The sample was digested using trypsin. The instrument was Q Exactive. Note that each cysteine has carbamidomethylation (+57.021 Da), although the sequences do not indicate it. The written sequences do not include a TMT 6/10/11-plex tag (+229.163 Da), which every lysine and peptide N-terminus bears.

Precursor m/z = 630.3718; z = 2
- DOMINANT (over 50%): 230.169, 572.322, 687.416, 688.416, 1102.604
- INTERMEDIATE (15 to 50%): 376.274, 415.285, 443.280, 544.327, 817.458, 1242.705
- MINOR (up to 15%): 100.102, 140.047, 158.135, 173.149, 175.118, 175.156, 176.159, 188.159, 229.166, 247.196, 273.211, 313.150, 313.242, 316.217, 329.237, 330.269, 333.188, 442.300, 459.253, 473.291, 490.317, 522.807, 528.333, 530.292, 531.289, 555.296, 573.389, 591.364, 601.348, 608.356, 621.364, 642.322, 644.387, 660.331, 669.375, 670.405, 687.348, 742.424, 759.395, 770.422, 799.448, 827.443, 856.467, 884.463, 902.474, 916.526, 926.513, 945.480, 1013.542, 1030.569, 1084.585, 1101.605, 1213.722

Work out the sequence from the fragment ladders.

The precursor m/z of 630.3718 at charge 2+ translates to a neutral mass of 1258.729 Da.

We read the y series from the C-terminus, starting from water plus a proton (19.018):
y1 376.274: +357.256 = K(+229.16)
y2 490.317: +114.043 = N
y3 591.364: +101.047 = T
y4 688.416: +97.052 = P
y5 817.458: +129.042 = E
y6 916.526: +99.068 = V
Remaining mass between the last y ion and MH+: 343.21 = N with the terminal +229.16

From a start of one proton (1.007), the b ions read from the N-terminal end:
b2 443.280: +442.273 = a gap that may be G + R, or N + V, after taking off the terminal +229.16 (this step gives no order)
b3 572.322: +129.042 = E
b4 669.375: +97.053 = P
b5 770.422: +101.047 = T
b6 884.463: +114.041 = N
Last b ion to MH+ minus water: 357.26 = K(+229.16)

Peptide matched to the spectrum: NVEPTNK, computed mass 1258.729 Da.

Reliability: confident
Annotation: y4+ at 688.416; tag ion at 230.169; b3+ at 572.322; b2+ at 443.280; a2+ at 415.285; y5+ at 817.458; y1+ at 376.274; a3+ at 544.327; y6+ at 916.526; y2+ at 490.317; a1+ at 316.217; parent-H2O++ at 621.364; y5-H2O+ at 799.448; y3+ at 591.364; b6+ at 884.463; b5+ at 770.422; y4-H2O+ at 670.405; b3-NH3+ at 555.296; y2-NH3+ at 473.291; b4+ at 669.375; a6+ at 856.467; internal PTN at 313.150; a5+ at 742.424